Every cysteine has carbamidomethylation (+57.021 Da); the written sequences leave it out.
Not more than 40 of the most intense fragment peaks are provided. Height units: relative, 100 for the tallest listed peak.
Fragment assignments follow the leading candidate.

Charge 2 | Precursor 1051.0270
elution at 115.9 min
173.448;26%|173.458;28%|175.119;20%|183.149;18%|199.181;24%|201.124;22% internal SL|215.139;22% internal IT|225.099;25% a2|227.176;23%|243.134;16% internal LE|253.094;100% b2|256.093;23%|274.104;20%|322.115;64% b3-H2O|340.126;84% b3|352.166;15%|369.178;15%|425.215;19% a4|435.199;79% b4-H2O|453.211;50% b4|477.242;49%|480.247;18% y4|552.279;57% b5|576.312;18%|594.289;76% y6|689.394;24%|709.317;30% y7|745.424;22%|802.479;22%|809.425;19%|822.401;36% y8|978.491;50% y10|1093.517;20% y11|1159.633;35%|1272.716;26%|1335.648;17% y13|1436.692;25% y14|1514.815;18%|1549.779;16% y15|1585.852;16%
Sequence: DHSLVITLEDGVLDGGFGEK
Assignment confidence: uncertain
Close rivals: DHSIVITLEDGVLDGGFGEK (uncertain)
Another precursor seems to contribute: DASLEANQIDEILLVGGSTR, charge 2, m/z 1051.04; its peaks: y1 = 175.12, b3 = 274.10, y5 = 477.24, y6 = 576.31, y7 = 689.39, y8 = 802.48, y11 = 1159.63, y12 = 1272.72, y14 = 1514.82, y15 = 1585.85

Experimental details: Organism of origin: Fusobacterium nucleatum subsp. nucleatum ATCC 23726. The sample: strain: ATCC 23726; material: cells; genome: NZ_CP028109.1. Proteolysis was carried out with trypsin. MS instrument: Orbitrap Fusion | fragmentation: HCD.